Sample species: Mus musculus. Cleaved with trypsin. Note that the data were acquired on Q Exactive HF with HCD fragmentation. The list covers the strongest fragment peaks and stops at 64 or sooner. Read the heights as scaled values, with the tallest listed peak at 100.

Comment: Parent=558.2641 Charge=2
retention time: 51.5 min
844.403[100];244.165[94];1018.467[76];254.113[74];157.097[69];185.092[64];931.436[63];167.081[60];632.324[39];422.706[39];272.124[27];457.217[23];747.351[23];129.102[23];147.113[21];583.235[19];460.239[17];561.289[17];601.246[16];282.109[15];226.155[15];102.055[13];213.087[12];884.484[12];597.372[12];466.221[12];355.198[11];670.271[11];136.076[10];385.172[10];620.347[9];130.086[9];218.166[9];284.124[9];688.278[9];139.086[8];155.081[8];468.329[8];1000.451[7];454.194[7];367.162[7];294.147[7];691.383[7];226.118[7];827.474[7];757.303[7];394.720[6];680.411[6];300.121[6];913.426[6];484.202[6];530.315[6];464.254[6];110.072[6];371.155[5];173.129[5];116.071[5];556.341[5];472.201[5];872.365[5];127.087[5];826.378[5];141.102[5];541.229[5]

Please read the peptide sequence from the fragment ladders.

The precursor appears at m/z 558.2641 with charge 2+; its neutral mass is 1114.514 Da.

y series, read from the C-terminus, starting from water plus a proton (19.018):
y1 147.113: +128.095 = K
y2 244.165: +97.052 = P
y4 460.239: +216.074 = possibly C + L/I, or D + T, or E + S
y5 561.289: +101.050 = T
y6 632.324: +71.035 = A
y7 747.351: +115.027 = D
y8 844.403: +97.052 = P
y9 931.436: +87.033 = S
y10 1018.467: +87.031 = S
Whole peptide (MH+) minus the last y ion: 97.05 = P

Reading from the N-terminal end, the b series starts at a proton (1.007):
b2 185.092: +184.085 = possibly P + S
b3 272.124: +87.032 = S
b5 484.202: +212.078 = possibly D + P
b? 872.365: +388.163 = unidentified residues
Final b -> MH+ less water: 225.15 = possibly K + P

Sequence with mass gaps: PSSPDAT[gap 216.074]PK.

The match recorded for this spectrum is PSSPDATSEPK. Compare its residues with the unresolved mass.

SE weighs 216.075, for the gap of 216.074.
Whole peptide: calculated 1114.514 Da, measured 1114.514.

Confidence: 0.99
Fragment assignments:
ion	m/z
y1 +K	147.113
y2 +P	244.165
y4 +SE	460.239
y5 +T	561.289
y6 +A	632.324
y7 +D	747.351
y8 +P	844.403
y8^2	422.706
y9 +S	931.436
y9^2	466.221
y10 +S	1018.467
b2 +PS	185.092
b3 +S	272.124
b5 +PD	484.202
b9	872.365
y1-H2O	129.102
y1-NH3	130.086
y2-H2O	226.155
y3-H2O	355.198
y9-H2O	913.426
y9-H2O^2	457.217
y10-H2O	1000.451
b2-H2O	167.081
b3-H2O	254.113
a2	157.097
int. PD	213.087
int. SPD-H2O	282.109
int. PDA	284.124
int. SPD	300.121
int. SPDA	371.155
int. PDAT	385.172
int. PDATS	472.201
int. PDATSE	601.246
E immonium	102.055